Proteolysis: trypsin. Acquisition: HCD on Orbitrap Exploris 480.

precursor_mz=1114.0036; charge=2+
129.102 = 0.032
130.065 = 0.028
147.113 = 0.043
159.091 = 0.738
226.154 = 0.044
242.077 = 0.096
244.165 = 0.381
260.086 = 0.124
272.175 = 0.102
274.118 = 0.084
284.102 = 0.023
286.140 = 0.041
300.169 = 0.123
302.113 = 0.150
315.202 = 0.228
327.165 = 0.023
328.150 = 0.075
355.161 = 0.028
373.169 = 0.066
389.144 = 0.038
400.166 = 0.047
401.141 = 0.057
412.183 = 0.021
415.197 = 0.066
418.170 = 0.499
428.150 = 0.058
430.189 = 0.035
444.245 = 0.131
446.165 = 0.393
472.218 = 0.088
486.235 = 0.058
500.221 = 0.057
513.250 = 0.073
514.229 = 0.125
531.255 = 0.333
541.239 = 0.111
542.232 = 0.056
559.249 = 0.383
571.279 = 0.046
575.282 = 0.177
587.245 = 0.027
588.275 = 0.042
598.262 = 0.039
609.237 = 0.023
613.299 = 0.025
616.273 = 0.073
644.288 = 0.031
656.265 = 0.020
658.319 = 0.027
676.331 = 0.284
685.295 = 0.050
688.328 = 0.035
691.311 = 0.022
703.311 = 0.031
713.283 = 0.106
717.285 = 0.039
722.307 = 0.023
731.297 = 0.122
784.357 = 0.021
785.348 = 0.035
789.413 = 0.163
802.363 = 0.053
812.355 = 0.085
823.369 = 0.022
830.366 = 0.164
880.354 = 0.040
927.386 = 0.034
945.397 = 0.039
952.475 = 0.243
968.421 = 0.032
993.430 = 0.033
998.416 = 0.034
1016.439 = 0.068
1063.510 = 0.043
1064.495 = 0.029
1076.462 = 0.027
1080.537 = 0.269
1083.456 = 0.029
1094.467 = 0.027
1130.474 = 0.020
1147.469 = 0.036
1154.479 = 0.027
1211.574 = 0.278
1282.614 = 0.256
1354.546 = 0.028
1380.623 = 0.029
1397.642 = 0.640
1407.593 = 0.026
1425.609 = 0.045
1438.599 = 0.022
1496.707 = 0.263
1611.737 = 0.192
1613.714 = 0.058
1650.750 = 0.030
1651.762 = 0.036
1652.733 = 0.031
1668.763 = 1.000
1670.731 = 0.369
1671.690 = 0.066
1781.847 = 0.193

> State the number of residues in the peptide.
20 amino acid residues.

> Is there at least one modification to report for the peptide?
No modification to report.

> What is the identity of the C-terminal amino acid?
Lysine [K].

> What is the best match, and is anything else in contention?
1) GSDWLGDVDAMQYLTMEAPK	0.99

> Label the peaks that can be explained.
{"1668.76": "y15", "159.09": "imm. W", "1397.64": "y12", "418.17": "a4", "446.17": "b4", "559.25": "b5", "244.17": "y2", "531.26": "a5", "676.33": "y6", "1211.57": "y10", "1080.54": "y9", "1496.71": "y13", "1282.61": "y11", "952.48": "y8", "315.20": "y3", "1781.85": "y16", "1611.74": "y14", "575.28": "y5", "830.37": "b8", "789.41": "y7", "302.11": "int DW", "444.25": "y4", "260.09": "b3", "300.17": "int WL", "731.30": "b7", "541.24": "b5-H2O", "713.28": "b7-H2O", "272.18": "int WL-CO", "242.08": "b3-H2O", "472.22": "int DWLG", "812.36": "b8-H2O", "274.12": "int DW-CO", "616.27": "b6", "1016.44": "b10", "415.20": "int DWL", "428.15": "b4-H2O", "226.15": "y2-H2O", "147.11": "y1", "1063.51": "y9-NH3", "588.28": "a6", "286.14": "int LGD", "945.40": "b9", "598.26": "b6-H2O", "389.14": "int SDW", "1651.76": "y15-H2O isotope", "1147.47": "b11", "927.39": "b9-H2O", "998.42": "b10-H2O", "129.10": "y1-H2O", "1652.73": "b15", "1650.75": "y15-H2O", "1380.62": "y12-NH3", "658.32": "y6-H2O", "1438.60": "b13"}